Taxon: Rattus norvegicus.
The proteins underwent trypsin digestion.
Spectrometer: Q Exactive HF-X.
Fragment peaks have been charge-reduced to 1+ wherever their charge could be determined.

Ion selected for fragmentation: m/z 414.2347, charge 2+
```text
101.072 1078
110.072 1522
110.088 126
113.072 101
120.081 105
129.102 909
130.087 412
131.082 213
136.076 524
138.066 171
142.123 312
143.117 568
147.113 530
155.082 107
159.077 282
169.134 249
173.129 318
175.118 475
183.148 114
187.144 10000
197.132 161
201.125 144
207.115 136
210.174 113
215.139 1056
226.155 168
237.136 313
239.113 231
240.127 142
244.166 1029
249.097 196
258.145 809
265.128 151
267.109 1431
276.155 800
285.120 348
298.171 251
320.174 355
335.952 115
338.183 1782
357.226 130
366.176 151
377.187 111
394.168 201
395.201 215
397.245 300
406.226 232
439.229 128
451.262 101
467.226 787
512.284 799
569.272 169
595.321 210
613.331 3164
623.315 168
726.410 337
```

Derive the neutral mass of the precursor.
With 1.00728 as the proton mass, (m/z − 1.00728) × 2 = 826.455 Da.

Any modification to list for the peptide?
Nope.

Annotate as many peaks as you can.
y1 147.113, y2 276.155, y4 512.284, y5 613.331, y6 726.410, b2 215.139, y1-H2O 129.102, y1-NH3 130.087, y2-H2O 258.145, y3-H2O 395.201, y5-H2O 595.321, b4-H2O 397.245, a2 187.144, int TV-CO 173.129, int TV 201.125, int VH 237.136, int HE-CO 239.113, int HE-H2O 249.097, int HE 267.109, int TVH-H2O 320.174, int TVH 338.183, int VHE 366.176, int TVHE 467.226, imm. H 110.072

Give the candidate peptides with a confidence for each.
TLTVHEK, fairly confident, 95%

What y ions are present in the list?
y1, y2, y4, y5 and y6.